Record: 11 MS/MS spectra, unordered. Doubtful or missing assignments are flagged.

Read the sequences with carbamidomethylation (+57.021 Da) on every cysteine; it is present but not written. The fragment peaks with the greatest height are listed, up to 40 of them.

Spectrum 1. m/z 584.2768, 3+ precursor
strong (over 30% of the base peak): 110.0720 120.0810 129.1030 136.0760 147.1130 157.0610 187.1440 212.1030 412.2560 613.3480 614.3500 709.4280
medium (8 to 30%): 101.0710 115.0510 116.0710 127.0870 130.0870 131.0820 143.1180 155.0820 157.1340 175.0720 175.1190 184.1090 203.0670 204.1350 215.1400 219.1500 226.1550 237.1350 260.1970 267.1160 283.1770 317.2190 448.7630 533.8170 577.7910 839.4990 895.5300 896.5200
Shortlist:
1) SDYMVHQDDASLQIK isolated at M+1 (75%)
2) something else (25%)
Precursor neutral mass: 1749.809 Da (M+1 peak)
Assignments:
101.0710: Q immonium
110.0720: H immonium
129.1030: y(1)-18
130.0870: y(1)-17
136.0760: Y immonium
147.1130: y(1)
175.0720: a(2)
203.0670: b(2)
260.1970: y(2)
577.7910: y(10)^2+

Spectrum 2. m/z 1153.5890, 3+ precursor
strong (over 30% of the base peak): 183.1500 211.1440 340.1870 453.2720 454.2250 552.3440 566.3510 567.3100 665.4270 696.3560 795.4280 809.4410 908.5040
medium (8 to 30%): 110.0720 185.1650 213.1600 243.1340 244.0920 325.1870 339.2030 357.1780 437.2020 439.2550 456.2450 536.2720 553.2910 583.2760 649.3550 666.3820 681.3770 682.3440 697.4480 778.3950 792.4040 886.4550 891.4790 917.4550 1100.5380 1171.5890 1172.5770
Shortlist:
1) SLAYTLSEVLRDPPFGSAPKYEIMINDQFR isolated at M+1 (35%)
2) something else (65%)
Precursor neutral mass: 3457.745 Da (M+1 peak)
Assignments:
536.2720: b(5)
583.2760: y(9)^2+
649.3550: b(6)
792.4040: y(6)
917.4550: b(17)^2+

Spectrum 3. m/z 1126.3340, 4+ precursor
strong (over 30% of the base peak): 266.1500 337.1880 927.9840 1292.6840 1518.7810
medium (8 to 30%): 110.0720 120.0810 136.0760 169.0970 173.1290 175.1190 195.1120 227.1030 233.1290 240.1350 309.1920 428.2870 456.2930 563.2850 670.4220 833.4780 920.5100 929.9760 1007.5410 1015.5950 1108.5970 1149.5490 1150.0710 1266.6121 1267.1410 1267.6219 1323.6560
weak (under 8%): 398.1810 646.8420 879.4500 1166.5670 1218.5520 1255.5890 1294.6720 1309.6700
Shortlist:
1) SLPYHTQWLEYPDIRPTLSPHLPPAAPEPSTSSYTIPAIR isolated at M+3 (80%)
2) SLPYHTQ[+0.9840]WLEYPDIRPTLSPHLPPAAPEPSTSSYTIPAIR isolated at M+2 (10%)
Deamidation and a 13C precursor both add about 1 Da.
Species: Neurospora crassa
Precursor neutral mass: 4501.307 Da (M+3 peak)
Assignments (first sequence):
110.0720: H immonium
136.0760: Y immonium
169.0970: internal-PA
173.1290: a(2)
175.1190: y(1)
195.1120: internal-PP
227.1030: internal-PE
240.1350: internal-PAA
266.1500: internal-PPA
337.1880: internal-PPAA
398.1810: internal-PYH
456.2930: y(4)
646.8420: y(12)^2+
670.4220: y(6)
833.4780: y(7)
879.4500: y(17)^2+
920.5100: y(8)
927.9840: y(18)^2+
1007.5410: y(9)
1108.5970: y(10)
1255.5890: b(10)
1266.6121: b(21)^2+
1292.6840: y(12)
1518.7810: y(14)

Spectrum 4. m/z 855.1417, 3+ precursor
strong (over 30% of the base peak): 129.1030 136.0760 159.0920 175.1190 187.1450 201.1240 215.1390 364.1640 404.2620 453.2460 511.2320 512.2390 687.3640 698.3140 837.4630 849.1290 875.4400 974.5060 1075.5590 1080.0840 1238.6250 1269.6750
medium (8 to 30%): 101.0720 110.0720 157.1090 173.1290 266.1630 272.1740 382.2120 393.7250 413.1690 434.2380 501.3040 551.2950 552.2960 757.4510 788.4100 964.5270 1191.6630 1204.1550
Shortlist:
1) RFAAPSRPLSPLPAHALFNDKTR isolated at M+1 (90%)
Theoretical neutral mass: 2561.3979 Da
Species: Neurospora crassa
Precursor neutral mass: 2562.403 Da (M+1 peak)
Assignments:
110.0720: H immonium
157.1090: y(1)-18
175.1190: y(1)
393.7250: b(7)^2+
404.2620: y(3)
551.2950: y(9)^2+
849.1290: precursor-17^3+
964.5270: y(8)
1080.0840: b(20)^2+
1269.6750: y(11)

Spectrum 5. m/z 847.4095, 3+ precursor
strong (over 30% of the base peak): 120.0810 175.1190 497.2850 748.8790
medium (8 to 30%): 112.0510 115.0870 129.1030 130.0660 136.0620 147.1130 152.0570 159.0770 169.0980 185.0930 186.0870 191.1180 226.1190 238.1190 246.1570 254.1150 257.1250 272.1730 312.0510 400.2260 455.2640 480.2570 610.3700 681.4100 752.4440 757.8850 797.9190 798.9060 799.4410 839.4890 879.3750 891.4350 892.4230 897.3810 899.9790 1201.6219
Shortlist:
1) RNTATS[+79.9663]SVPSSGITSSSSAALPPQR isolated at M+1 (35%)
2) RNTAT[+79.9663]SSVPSSGITSSSSAALPPQR isolated at M+1 (25%)
3) RNT[+79.9663]ATSSVPSSGITSSSSAALPPQR isolated at M+1 (20%)
4) RNTATSS[+79.9663]VPSSGITSSSSAALPPQR isolated at M+1 (5%)
Too few site-determining ions to place the modification firmly.
Species: Neurospora crassa
Precursor neutral mass: 2539.207 Da (M+1 peak)
Assignments (first sequence):
175.1190: y(1)
400.2260: y(3)
480.2570: y(4)-17
497.2850: y(4)
610.3700: y(5)
681.4100: y(6)
752.4440: y(7)
839.4890: y(8)
879.3750: b(8)-18
897.3810: b(8)
1201.6219: y(12)

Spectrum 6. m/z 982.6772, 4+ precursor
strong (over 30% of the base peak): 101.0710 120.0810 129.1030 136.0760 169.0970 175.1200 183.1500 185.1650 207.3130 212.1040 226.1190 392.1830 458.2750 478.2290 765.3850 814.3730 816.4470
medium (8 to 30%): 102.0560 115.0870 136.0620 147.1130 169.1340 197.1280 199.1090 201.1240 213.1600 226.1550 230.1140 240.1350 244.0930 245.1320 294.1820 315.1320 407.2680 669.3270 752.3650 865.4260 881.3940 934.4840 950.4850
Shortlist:
1) SSSAGGGGGNVQFGGPLGGS[+79.9663]PVDKFPNLNT[+79.9663]EEGFNEASK isolated at M+1 (20%)
2) S[+79.9663]SSAGGGGGNVQFGGPLGGSPVDKFPNLNT[+79.9663]EEGFNEASK isolated at M+1 (10%)
3) SSS[+79.9663]AGGGGGNVQFGGPLGGSPVDKFPNLNT[+79.9663]EEGFNEASK isolated at M+1 (5%)
4) SS[+79.9663]SAGGGGGNVQFGGPLGGSPVDKFPNLNT[+79.9663]EEGFNEASK isolated at M+1 (5%)
5) something else (60%)
Too few site-determining ions to place the modification firmly.
Precursor neutral mass: 3926.680 Da (M+1 peak)
Assignments (first sequence):
101.0710: Q immonium
102.0560: E immonium
120.0810: F immonium
129.1030: y(1)-18
147.1130: y(1)
244.0930: b(3)-18
315.1320: b(4)-18
752.3650: y(7)
881.3940: y(8)

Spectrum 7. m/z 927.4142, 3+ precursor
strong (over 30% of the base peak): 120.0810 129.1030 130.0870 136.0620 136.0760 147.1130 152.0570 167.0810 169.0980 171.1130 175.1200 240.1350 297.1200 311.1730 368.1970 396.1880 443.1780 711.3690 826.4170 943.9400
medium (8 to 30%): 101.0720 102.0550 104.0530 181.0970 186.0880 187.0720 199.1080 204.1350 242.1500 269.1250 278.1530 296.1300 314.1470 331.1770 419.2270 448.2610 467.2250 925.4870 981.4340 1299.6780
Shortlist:
1) LS[+79.9663]PTTTQPTEDMTNGEAVSYQGLMK isolated at M+1 (40%)
2) LSPTTTQPTEDMT[+79.9663]NGEAVSYQGLMK isolated at M+1 (15%)
3) LSPTTT[+79.9663]QPTEDMTNGEAVSYQGLMK isolated at M+1 (15%)
4) LSPTT[+79.9663]TQPTEDMTNGEAVSYQGLMK isolated at M+1 (10%)
5) something else (20%)
Too few site-determining ions to place the modification firmly.
Precursor neutral mass: 2779.221 Da (M+1 peak)
Assignments (first sequence):
101.0720: Q immonium
102.0550: E immonium
104.0530: M immonium
129.1030: y(1)-18
130.0870: y(1)-17
136.0760: Y immonium
147.1130: y(1)
278.1530: y(2)
443.1780: internal-PTED
448.2610: y(4)
711.3690: b(7)-98
826.4170: y(7)
925.4870: y(8)

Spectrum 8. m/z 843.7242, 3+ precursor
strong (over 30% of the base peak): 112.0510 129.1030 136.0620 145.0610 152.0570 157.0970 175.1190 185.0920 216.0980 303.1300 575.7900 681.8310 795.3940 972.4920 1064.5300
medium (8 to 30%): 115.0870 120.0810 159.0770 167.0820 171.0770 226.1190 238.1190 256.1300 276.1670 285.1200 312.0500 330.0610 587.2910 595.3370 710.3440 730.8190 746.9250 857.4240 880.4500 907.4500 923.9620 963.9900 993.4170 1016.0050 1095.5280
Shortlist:
1) SGASPSPSAVNIPDS[+79.9663]PRPGSSHSTR isolated at M+1 (75%)
2) SGASPSPSAVNIPDSPRPGS[+79.9663]SHSTR isolated at M+1 (20%)
Too few site-determining ions to place the modification firmly.
Species: Neurospora crassa
Precursor neutral mass: 2528.151 Da (M+1 peak)
Assignments (first sequence):
145.0610: b(2)
157.0970: internal-SP-28
159.0770: internal-AS
167.0820: internal-SP-18
175.1190: y(1)
185.0920: internal-SP
216.0980: b(3)
238.1190: internal-ASP-18
256.1300: internal-ASP
276.1670: y(2)
285.1200: b(4)-18
303.1300: b(4)
575.7900: y(11)-98^2+
587.2910: y(5)
681.8310: y(13)-98^2+
730.8190: y(13)^2+
795.3940: y(15)-98^2+
880.4500: y(17)-98^2+
923.9620: y(18)-98^2+
972.4920: y(19)-98^2+
1016.0050: y(20)-98^2+
1064.5300: y(10)-17

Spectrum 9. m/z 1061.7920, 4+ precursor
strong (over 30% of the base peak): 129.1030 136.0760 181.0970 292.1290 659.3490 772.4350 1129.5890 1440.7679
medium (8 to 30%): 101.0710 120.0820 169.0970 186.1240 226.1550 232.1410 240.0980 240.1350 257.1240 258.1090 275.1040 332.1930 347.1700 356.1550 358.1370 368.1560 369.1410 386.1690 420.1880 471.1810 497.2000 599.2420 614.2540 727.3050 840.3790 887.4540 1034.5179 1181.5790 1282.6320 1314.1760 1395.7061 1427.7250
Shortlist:
1) YQQEQQFAQPAAPKPSPFSSGIASAGKPTIPAWQLAMANK isolated at M+2 (50%)
2) something else (50%)
Precursor neutral mass: 4243.139 Da (M+2 peak)
Assignments:
101.0710: Q immonium
120.0820: F immonium
129.1030: y(1)-18
136.0760: Y immonium
240.1350: internal-PAA
275.1040: b(2)-17
292.1290: b(2)
332.1930: y(3)
347.1700: internal-QFA
368.1560: internal-QQE-18
386.1690: internal-QQE
420.1880: b(3)
1129.5890: y(10)
1314.1760: y(26)^2+
1440.7679: y(13)

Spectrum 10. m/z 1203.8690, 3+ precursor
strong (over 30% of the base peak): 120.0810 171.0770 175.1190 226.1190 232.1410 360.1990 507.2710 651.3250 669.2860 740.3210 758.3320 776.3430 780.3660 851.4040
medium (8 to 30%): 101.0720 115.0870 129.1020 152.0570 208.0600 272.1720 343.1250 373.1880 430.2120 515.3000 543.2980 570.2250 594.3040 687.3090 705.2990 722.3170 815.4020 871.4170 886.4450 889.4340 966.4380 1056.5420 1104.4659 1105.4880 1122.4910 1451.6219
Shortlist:
1) DGSTSTGVAIPQFGLGSQAAVNGGSGAS[+79.9663]SDAEGSFQGR isolated at M+2 (50%)
2) DGSTSTGVAIPQFGLGSQAAVNGGSGASS[+79.9663]DAEGSFQGR isolated at M+2 (40%)
Too few site-determining ions to place the modification firmly.
Species: Neurospora crassa
Precursor neutral mass: 3608.585 Da (M+2 peak)
Assignments (first sequence):
101.0720: Q immonium
120.0810: F immonium
175.1190: y(1)
226.1190: internal-PQ
232.1410: y(2)
343.1250: b(4)-18
360.1990: y(3)
373.1880: internal-PQF
430.2120: internal-PQFG
507.2710: y(4)
543.2980: internal-PQFGL
594.3040: y(5)
651.3250: y(6)
669.2860: y(14)-98^2+
705.2990: b(8)
758.3320: b(9)-18
776.3430: b(9)
780.3660: y(7)
851.4040: y(8)
871.4170: b(10)-18
889.4340: b(10)
966.4380: y(9)
1122.4910: y(11)-98
1451.6219: y(16)-98

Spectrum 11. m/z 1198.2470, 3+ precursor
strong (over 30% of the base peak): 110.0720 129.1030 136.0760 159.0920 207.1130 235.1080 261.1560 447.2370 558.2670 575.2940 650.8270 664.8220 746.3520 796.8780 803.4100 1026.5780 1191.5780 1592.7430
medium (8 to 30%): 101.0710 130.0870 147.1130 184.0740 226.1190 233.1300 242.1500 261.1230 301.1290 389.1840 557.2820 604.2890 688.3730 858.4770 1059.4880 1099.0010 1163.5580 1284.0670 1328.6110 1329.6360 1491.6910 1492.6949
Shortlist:
1) YAVDPTRPQYHYTPYQGWIN[+0.9840]DPAGLIQWGGK (40%)
2) YAVDPTRPQYHYTPYQ[+0.9840]GWINDPAGLIQWGGK (35%)
3) YAVDPTRPQYHYTPYQGWINDPAGLIQWGGK isolated at M+1 (10%)
4) something else (15%)
Species: Neurospora crassa
Precursor neutral mass: 3591.719 Da
Assignments (first sequence):
101.0710: Q immonium
110.0720: H immonium
129.1030: y(1)-18
130.0870: y(1)-17
136.0760: Y immonium
147.1130: y(1)
159.0920: W immonium
207.1130: a(2)
226.1190: internal-PQ
233.1300: internal-PY-28
235.1080: b(2)
242.1500: internal-IQ
261.1230: internal-PY
261.1560: y(3)
301.1290: internal-YH
389.1840: internal-PQY
447.2370: y(4)
558.2670: y(5)-17
575.2940: y(5)
664.8220: b(11)^2+
688.3730: y(6)
746.3520: b(12)^2+
796.8780: b(13)^2+
803.4100: b(7)
858.4770: y(8)
1026.5780: y(10)
1191.5780: b(10)
1284.0670: b(21)^2+
1491.6910: b(12)
1492.6949: b(12) isotope
1592.7430: b(13)

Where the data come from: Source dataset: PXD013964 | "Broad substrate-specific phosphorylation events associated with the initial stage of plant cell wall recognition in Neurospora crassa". Sample origin: Neurospora crassa. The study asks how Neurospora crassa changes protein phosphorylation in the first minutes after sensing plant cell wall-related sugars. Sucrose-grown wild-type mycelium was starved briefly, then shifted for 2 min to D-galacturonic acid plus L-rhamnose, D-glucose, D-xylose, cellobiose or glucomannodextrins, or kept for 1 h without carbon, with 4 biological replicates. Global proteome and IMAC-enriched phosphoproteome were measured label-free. Protease used: trypsin. Instrument of acquisition: Q Exactive.